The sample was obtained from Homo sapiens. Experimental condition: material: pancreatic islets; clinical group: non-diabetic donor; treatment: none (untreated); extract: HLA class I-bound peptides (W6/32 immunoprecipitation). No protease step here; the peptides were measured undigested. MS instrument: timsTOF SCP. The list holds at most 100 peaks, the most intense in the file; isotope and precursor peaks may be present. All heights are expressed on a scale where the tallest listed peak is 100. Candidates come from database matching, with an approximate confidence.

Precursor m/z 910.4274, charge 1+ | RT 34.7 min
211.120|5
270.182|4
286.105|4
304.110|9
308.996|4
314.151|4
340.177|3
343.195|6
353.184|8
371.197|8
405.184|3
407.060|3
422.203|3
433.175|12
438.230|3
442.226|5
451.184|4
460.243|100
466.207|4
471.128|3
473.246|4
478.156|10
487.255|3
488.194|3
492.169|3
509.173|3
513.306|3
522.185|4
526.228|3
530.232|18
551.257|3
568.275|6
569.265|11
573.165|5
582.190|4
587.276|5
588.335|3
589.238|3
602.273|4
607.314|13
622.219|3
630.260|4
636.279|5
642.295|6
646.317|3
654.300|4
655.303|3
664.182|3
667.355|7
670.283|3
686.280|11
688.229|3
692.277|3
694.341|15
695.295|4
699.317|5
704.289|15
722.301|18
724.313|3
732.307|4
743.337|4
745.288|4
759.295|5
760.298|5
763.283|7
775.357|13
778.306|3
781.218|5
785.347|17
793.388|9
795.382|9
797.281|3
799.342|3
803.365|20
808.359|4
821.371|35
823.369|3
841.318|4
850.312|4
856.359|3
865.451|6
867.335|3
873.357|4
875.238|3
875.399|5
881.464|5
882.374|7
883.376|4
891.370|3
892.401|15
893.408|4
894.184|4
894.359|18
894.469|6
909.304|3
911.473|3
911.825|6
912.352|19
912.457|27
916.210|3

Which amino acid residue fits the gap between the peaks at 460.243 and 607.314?
Subtraction gives 147.071, which matches the residue mass of phenylalanine (F) (147.068).

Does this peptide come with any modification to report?
No modification to report.

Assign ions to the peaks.
304.110 b3; 371.197 internal PSSV; 433.175 b4-H2O; 442.226 y5-H2O; 451.184 b4; 460.243 y5; 530.232 b5-H2O; 607.314 y6; 694.341 y7; 704.289 b7-H2O; 722.301 b7; 803.365 b8-H2O; 821.371 b8; 892.401 parent-H2O; 893.408 parent-H2O+i

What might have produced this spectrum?
SESFPSSVA
Confidence in the match: 99%